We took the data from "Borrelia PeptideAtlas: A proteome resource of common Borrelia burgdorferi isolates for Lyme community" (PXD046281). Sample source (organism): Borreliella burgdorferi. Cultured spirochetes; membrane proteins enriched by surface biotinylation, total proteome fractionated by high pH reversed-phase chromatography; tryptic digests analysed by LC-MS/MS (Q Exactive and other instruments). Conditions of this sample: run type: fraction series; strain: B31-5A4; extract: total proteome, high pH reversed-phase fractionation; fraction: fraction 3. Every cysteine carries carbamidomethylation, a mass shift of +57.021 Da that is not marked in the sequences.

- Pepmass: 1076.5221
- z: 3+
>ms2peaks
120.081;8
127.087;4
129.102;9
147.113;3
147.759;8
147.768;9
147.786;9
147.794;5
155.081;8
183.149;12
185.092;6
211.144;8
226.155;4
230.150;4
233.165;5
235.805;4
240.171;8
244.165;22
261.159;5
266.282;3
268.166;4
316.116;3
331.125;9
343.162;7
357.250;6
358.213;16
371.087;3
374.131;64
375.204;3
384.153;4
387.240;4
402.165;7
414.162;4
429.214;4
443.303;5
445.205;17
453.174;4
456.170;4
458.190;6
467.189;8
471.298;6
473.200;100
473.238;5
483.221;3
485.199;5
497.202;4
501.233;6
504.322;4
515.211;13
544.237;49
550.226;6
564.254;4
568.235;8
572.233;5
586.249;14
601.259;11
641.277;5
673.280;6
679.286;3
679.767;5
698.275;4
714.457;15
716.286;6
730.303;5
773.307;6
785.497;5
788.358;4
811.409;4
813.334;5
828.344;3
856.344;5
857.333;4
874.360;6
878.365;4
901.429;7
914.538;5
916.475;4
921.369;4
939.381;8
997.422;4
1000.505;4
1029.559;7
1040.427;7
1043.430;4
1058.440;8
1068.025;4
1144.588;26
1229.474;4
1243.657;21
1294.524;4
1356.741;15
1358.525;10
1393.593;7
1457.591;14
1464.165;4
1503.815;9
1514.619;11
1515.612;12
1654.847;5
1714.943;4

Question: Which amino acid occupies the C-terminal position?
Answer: K, that is, lysine.

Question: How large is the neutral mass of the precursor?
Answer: Computed: 3226.544 Da. Method: (m/z − 1.00728) × 3.

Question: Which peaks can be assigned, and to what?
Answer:
1144.588 → y10
244.165 → y2
1243.657 → y11
358.213 → internal PIF
714.457 → y6
1356.741 → y12
1457.591 → b12
1515.612 → b13 iso1
1514.619 → b13
1358.525 → b11
1503.815 → y13
129.102 → y1-H2O
120.081 → F immonium
1029.559 → y9
471.298 → internal PIFL
357.250 → y3
914.538 → y8
785.497 → y7
679.767 → b11^2
226.155 → y2-H2O
268.166 → internal GPI
1229.474 → b10
1043.430 → b8
504.322 → y4
316.116 → internal GEE
147.113 → y1

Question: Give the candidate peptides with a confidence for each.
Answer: KMVT[Phospho]EWGMGEEVGPIFLVDDEAPIFLPK
Confidence: 99%

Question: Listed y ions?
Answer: y1, y2, y3, y4, y6, y7, y8, y9, y10, y11, y12 and y13.

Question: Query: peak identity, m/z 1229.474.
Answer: m/z 1229.474: b10, the first 10 residues (KMVTEWGMGE), charge 1+.

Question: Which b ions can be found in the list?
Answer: b8, b10, b11, b12 and b13.